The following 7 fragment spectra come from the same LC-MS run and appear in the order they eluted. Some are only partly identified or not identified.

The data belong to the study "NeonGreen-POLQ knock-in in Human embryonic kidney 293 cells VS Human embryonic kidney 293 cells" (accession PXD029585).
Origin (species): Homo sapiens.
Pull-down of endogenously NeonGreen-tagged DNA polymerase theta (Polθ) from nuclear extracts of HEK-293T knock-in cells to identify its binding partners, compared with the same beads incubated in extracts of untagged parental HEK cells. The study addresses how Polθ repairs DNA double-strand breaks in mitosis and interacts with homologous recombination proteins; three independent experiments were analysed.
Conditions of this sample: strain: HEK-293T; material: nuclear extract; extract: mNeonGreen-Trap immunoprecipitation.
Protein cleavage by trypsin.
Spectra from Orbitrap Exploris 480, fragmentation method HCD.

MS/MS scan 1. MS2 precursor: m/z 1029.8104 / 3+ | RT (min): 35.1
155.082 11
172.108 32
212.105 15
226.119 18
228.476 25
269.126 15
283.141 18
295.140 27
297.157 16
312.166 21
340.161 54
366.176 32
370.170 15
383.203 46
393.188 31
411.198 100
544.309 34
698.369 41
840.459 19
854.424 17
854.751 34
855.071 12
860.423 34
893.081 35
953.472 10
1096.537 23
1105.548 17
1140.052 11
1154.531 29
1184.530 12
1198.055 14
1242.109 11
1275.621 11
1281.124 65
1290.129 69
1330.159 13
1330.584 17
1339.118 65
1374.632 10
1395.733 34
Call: GGPGAAPGGASPASSSSAASS[Phospho]PSSGRAPGAAPSAAAK
How sure: possible
Could also be: GGPGAAPGGASPASSSS[Phospho]AASSPSSGRAPGAAPSAAAK [unlikely]; GGPGAAPGGASPASSSSAAS[Phospho]SPSSGRAPGAAPSAAAK [unlikely]; GGPGAAPGGASPAS[Phospho]SSSAASSPSSGRAPGAAPSAAAK [unlikely]
These differ only in where the modification sits.
Neutral mass: 3086.409 Da
Marked peaks (first sequence):
155.082 11 internal-GP
172.108 32 unassigned
212.105 15 b3
226.119 18 internal-PGA
228.476 25 unassigned
269.126 15 b4
283.141 18 internal-GPGA
295.140 27 unassigned
297.157 16 internal-PGAA
312.166 21 a5
340.161 54 b5
366.176 32 unassigned
370.170 15 internal-PGGAS
383.203 46 a6
393.188 31 b6-H2O
411.198 100 b6
544.309 34 y6
698.369 41 y16++
840.459 19 y10
854.424 17 unassigned
854.751 34 unassigned
855.071 12 unassigned
860.423 34 unassigned
893.081 35 unassigned
953.472 10 unassigned
1096.537 23 unassigned
1105.548 17 y26-H3PO4++
1140.052 11 unassigned
1154.531 29 y26++
1184.530 12 unassigned
1198.055 14 y27++
1242.109 11 unassigned
1275.621 11 unassigned
1281.124 65 unassigned
1290.129 69 y31-H3PO4++
1330.159 13 unassigned
1330.584 17 unassigned
1339.118 65 y31++
1374.632 10 y32++
1395.733 34 y16

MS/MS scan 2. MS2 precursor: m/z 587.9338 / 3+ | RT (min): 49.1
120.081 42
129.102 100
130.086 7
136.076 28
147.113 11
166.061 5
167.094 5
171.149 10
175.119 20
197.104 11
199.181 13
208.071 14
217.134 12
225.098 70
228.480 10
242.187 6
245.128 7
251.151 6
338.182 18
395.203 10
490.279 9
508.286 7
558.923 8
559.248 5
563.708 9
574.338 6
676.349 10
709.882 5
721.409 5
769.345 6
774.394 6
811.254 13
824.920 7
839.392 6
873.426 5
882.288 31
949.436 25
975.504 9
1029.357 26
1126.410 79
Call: SHLGLKPFACD[Dehydrated]ECGM[Oxidation]R
How sure: possible
Could also be: SHLGLKPFACDE[Dehydrated]CGM[Oxidation]R [unlikely]
These differ only in where the modification sits.
From protein: Hypermethylated in cancer 2 protein (HIC2, Q96JB3); Residues: 554-569; Neutral mass: 1760.780 Da
Marked peaks (first sequence):
120.081 42 immonium F
129.102 100 unassigned
130.086 7 unassigned
136.076 28 unassigned
147.113 11 unassigned
166.061 5 unassigned
167.094 5 unassigned
171.149 10 unassigned
175.119 20 y1
197.104 11 a2
199.181 13 unassigned
208.071 14 unassigned
217.134 12 internal-PF-CO
225.098 70 b2
228.480 10 unassigned
242.187 6 internal-LK
245.128 7 internal-PF
251.151 6 internal-HL
338.182 18 b3
395.203 10 b4
490.279 9 b5-H2O
508.286 7 b5
558.923 8 y15+++
559.248 5 unassigned
563.708 9 y10++
574.338 6 unassigned
676.349 10 unassigned
709.882 5 unassigned
721.409 5 unassigned
769.345 6 y14++
774.394 6 unassigned
811.254 13 y7
824.920 7 unassigned
839.392 6 unassigned
873.426 5 unassigned
882.288 31 y8
949.436 25 unassigned
975.504 9 unassigned
1029.357 26 y9
1126.410 79 y10

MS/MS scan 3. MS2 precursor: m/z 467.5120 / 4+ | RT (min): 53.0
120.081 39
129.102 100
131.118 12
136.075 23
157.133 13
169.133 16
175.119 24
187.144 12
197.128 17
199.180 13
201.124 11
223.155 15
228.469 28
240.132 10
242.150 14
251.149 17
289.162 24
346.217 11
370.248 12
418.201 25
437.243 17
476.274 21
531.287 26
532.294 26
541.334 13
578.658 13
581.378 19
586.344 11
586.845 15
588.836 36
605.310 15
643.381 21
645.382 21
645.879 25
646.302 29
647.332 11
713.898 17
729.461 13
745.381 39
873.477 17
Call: KQLADET[Dehydrated]LLKVDLENR
How sure: unlikely
Could also be: KQLAD[Dehydrated]ETLLKVDLENR [unlikely]; KQLADE[Dehydrated]TLLKVDLENR [unlikely]
These differ only in where the modification sits.
Neutral mass: 1866.019 Da
Marked peaks (first sequence):
120.081 39 b2-H2O++
129.102 100 unassigned
131.118 12 unassigned
136.075 23 unassigned
157.133 13 unassigned
169.133 16 unassigned
175.119 24 y1
187.144 12 unassigned
197.128 17 unassigned
199.180 13 unassigned
201.124 11 unassigned
223.155 15 unassigned
228.469 28 unassigned
240.132 10 b2-NH3
242.150 14 unassigned
251.149 17 unassigned
289.162 24 y2
346.217 11 unassigned
370.248 12 b3
418.201 25 y3
437.243 17 y7++
476.274 21 unassigned
531.287 26 y4
532.294 26 unassigned
541.334 13 unassigned
578.658 13 unassigned
581.378 19 unassigned
586.344 11 unassigned
586.845 15 unassigned
588.836 36 unassigned
605.310 15 unassigned
643.381 21 unassigned
645.382 21 unassigned
645.879 25 unassigned
646.302 29 unassigned
647.332 11 unassigned
713.898 17 unassigned
729.461 13 unassigned
745.381 39 y6
873.477 17 y7

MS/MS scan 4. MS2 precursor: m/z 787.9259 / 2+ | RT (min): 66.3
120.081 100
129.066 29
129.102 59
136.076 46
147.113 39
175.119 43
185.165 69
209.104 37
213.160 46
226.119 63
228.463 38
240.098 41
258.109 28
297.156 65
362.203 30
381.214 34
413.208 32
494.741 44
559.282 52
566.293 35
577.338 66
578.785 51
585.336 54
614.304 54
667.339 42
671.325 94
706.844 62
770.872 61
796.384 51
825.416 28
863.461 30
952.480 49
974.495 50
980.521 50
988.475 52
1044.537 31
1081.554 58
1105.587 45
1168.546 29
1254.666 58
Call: VLEQLT[Formyl]GQTPVFSK
How sure: possible
Neutral mass: 1573.837 Da
Marked peaks:
120.081 100 immonium F
129.066 29 unassigned
129.102 59 y1-H2O
136.076 46 unassigned
147.113 39 y1
175.119 43 unassigned
185.165 69 a2
209.104 37 unassigned
213.160 46 b2
226.119 63 unassigned
228.463 38 unassigned
240.098 41 unassigned
258.109 28 unassigned
297.156 65 unassigned
362.203 30 unassigned
381.214 34 y3
413.208 32 unassigned
494.741 44 unassigned
559.282 52 unassigned
566.293 35 unassigned
577.338 66 y5
578.785 51 unassigned
585.336 54 unassigned
614.304 54 unassigned
667.339 42 unassigned
671.325 94 unassigned
706.844 62 unassigned
770.872 61 unassigned
796.384 51 unassigned
825.416 28 unassigned
863.461 30 y8
952.480 49 unassigned
974.495 50 y9-H2O
980.521 50 unassigned
988.475 52 unassigned
1044.537 31 unassigned
1081.554 58 unassigned
1105.587 45 y10
1168.546 29 unassigned
1254.666 58 unassigned

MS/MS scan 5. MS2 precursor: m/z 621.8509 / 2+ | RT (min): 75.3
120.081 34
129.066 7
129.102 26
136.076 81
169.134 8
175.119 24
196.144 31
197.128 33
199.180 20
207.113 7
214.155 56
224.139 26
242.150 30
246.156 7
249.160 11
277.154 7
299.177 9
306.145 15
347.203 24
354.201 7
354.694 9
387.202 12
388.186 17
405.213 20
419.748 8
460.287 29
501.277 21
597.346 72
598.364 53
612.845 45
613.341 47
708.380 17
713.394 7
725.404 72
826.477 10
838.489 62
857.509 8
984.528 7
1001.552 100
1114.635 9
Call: QLYLQHLTAR
How sure: confident
PTMs: none; Formula: C56H91N17O15; Precursor mass error: -0.6 ppm; Bonds covered: 9 of 9; From protein: Lamina-associated polypeptide 2, isoform alpha (TMPO, P42166); Residues: 39-48; Neutral mass: 1241.687 Da; Termini: one end was not made by the enzyme
Marked peaks:
120.081 34 unassigned
129.066 7 unassigned
129.102 26 unassigned
136.076 81 immonium Y
169.134 8 unassigned
175.119 24 y1
196.144 31 unassigned
197.128 33 unassigned
199.180 20 unassigned
207.113 7 unassigned
214.155 56 a2
224.139 26 b2-H2O
242.150 30 b2
246.156 7 y2
249.160 11 internal-LY-CO
277.154 7 internal-LY
299.177 9 y5++
306.145 15 unassigned
347.203 24 y3
354.201 7 y6-H2O++
354.694 9 y6-NH3++
387.202 12 b3-H2O
388.186 17 b3-NH3
405.213 20 b3
419.748 8 y7++
460.287 29 y4
501.277 21 y8++
597.346 72 y5
598.364 53 unassigned
612.845 45 parent-H2O++
613.341 47 parent-NH3++
708.380 17 y6-NH3
713.394 7 unassigned
725.404 72 y6
826.477 10 unassigned
838.489 62 y7
857.509 8 unassigned
984.528 7 y8-NH3
1001.552 100 y8
1114.635 9 y9

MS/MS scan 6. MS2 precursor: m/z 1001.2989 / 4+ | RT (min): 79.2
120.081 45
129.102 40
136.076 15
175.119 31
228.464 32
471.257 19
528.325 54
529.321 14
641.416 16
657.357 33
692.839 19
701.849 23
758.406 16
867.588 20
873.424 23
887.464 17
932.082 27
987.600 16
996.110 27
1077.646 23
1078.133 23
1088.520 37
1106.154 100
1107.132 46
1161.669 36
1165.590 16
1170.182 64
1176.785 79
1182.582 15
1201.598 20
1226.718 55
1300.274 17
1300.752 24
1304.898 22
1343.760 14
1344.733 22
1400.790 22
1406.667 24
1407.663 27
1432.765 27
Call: KNEVSVTDSQLNSFLQGYQTQETVKPVILLIPQKR isolated at M+1
How sure: confident
PTMs: none; Formula: C178H294N48O56; Bonds covered: 20 of 34; From protein: DNA polymerase theta (POLQ, O75417); Residues: 1432-1466; Neutral mass: 4001.166 Da (M+1 peak)
Marked peaks:
120.081 45 immonium F
129.102 40 unassigned
136.076 15 immonium Y
175.119 31 y1
228.464 32 unassigned
471.257 19 b4
528.325 54 y4
529.321 14 unassigned
641.416 16 y5
657.357 33 b6
692.839 19 b13-H2O++
701.849 23 b13++
758.406 16 b7
867.588 20 y7
873.424 23 b8
887.464 17 unassigned
932.082 27 y16++
987.600 16 y17-NH3++
996.110 27 y17++
1077.646 23 y18++
1078.133 23 unassigned
1088.520 37 b10
1106.154 100 y19++
1107.132 46 unassigned
1161.669 36 y20-NH3++
1165.590 16 unassigned
1170.182 64 y20++
1176.785 79 y10
1182.582 15 unassigned
1201.598 20 b11
1226.718 55 y21++
1300.274 17 y22++
1300.752 24 unassigned
1304.898 22 y11
1343.760 14 y23++
1344.733 22 unassigned
1400.790 22 y24++
1406.667 24 unassigned
1407.663 27 unassigned
1432.765 27 unassigned

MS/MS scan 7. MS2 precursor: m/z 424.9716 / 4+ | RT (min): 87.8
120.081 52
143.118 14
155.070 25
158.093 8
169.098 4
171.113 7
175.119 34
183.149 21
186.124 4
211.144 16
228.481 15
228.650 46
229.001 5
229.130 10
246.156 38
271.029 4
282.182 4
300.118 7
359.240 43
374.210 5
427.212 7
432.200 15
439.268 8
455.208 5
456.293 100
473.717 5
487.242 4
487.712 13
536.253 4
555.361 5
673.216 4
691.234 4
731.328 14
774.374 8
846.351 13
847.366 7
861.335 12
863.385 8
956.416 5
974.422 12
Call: LGLEFFDQPAVPLAR with an aluminium ion in place of three protons (+23.958 Da); the site is not settled
How sure: probable
From protein: DNA-3-methyladenine glycosylase (MPG, P29372); Residues: 86-100; Neutral mass: 1695.857 Da
Marked peaks:
120.081 52 immonium F
143.118 14 a2
155.070 25 unassigned
158.093 8 y1-NH3
169.098 4 internal-PA
171.113 7 b2
175.119 34 y1
183.149 21 internal-PL-CO
186.124 4 unassigned
211.144 16 internal-PL
228.481 15 unassigned
228.650 46 y4++
229.001 5 unassigned
229.130 10 y2-NH3
246.156 38 y2
271.029 4 unassigned
282.182 4 internal-PLA
300.118 7 unassigned
359.240 43 y3
374.210 5 unassigned
427.212 7 unassigned
432.200 15 unassigned
439.268 8 y4-NH3
455.208 5 unassigned
456.293 100 y4
473.717 5 unassigned
487.242 4 unassigned
487.712 13 unassigned
536.253 4 unassigned
555.361 5 y5
673.216 4 unassigned
691.234 4 unassigned
731.328 14 b6
774.374 8 unassigned
846.351 13 unassigned
847.366 7 unassigned
861.335 12 unassigned
863.385 8 unassigned
956.416 5 b8-H2O
974.422 12 b8